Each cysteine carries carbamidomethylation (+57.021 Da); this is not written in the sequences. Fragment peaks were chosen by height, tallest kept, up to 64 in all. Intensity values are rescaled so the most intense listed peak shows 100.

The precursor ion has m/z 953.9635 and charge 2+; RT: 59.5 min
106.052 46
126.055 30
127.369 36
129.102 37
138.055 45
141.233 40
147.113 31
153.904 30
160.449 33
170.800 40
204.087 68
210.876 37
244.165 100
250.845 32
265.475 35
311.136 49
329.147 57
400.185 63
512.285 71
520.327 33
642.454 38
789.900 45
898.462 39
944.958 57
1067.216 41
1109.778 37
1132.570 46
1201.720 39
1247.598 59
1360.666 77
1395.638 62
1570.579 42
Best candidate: EAQAFIDAYKEEPGNPK (very high, 99%)
PTMs: none | Molecular formula: C85H127N21O29 | Calculated mass: 1905.9109 Da | Precursor mass error: +0.8 ppm | Cleavages seen: 9 of 16 | From protein: Nucleoporin Nup54 alpha-helical domain-containing protein (AXG93_3104s1010, A0A176WRW9) | Protein positions: 222-238
Explained peaks:
129.102: y(1)-H2O
147.113: y(1)
244.165: y(2)
311.136: b(3)-H2O
329.147: b(3)
400.185: b(4)
512.285: y(5)
789.900: y(14)++
898.462: y(8)
944.958: parent-H2O++
1132.570: y(10)
1247.598: y(11)
1360.666: y(12)
1395.638: b(12)

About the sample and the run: Sample species: Marchantia polymorpha. Enzyme used for proteolysis: trypsin. Fragmentation was carried out by HCD, with Q Exactive Plus as the instrument.